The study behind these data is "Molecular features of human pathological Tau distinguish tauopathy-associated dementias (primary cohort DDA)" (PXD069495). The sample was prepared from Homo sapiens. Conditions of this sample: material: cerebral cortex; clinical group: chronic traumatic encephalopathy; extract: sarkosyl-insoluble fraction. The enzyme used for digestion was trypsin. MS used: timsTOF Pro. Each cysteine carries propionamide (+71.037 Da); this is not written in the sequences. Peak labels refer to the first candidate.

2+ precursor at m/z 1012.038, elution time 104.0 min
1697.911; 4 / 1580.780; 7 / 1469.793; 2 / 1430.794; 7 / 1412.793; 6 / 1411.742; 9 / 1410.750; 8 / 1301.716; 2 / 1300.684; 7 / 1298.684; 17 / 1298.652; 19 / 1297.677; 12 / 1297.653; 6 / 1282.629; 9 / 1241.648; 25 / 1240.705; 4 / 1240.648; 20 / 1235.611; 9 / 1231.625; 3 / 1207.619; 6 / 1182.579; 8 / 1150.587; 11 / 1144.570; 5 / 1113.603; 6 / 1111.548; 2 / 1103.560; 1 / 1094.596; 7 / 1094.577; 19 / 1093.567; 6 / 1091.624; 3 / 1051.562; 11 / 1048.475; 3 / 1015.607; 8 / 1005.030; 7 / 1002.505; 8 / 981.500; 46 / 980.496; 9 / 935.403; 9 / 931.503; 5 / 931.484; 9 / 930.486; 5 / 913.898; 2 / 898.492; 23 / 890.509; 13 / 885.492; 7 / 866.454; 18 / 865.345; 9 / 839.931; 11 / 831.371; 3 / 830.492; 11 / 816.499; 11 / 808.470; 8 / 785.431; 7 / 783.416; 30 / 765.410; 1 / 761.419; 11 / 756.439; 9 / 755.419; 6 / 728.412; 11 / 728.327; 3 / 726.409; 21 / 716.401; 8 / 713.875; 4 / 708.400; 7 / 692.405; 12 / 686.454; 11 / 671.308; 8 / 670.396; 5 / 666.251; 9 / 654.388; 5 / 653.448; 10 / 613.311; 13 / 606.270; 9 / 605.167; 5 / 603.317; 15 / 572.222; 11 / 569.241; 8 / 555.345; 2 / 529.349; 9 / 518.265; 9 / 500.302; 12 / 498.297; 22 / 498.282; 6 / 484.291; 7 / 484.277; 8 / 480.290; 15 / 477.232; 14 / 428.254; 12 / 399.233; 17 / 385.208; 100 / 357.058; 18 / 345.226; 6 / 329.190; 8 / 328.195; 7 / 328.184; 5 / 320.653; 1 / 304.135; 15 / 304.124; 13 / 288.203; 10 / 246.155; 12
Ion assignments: y2+ 246.16; y3+ 345.23; y5+ 529.35; y6+ 692.41; y7+ 866.45; y8+ 980.50; y9+ 1093.57; y10+ 1240.65; y11+ 1297.68; y12+ 1410.75; b3+ 328.18; b4+ 385.21; b5+ 498.30; b6+ 613.31; b7+ 726.41; b8+ 783.42; b9+ 930.49; y3-NH3+ 328.20; y4-NH3+ 399.23; y15-NH3++ 839.93; b5-H2O+ 480.29; b7-H2O+ 708.40; b8-H2O+ 765.41; y10+ isotope 1241.65; y11+ isotope 1298.68; y12+ isotope 1411.74
Best candidate: (+42.01)-SVVGIDLGFLNCYIAVAR
Certainty: 99%
Modifications: acetylation on the N-terminus
Intensity explained: 40%
Source protein: Heat shock 70 kDa protein 4L (HSPA4L, O95757)
Position in protein: 2-19
Order not fixed by the main ion series: S1-V3, I14-A15, A17-R18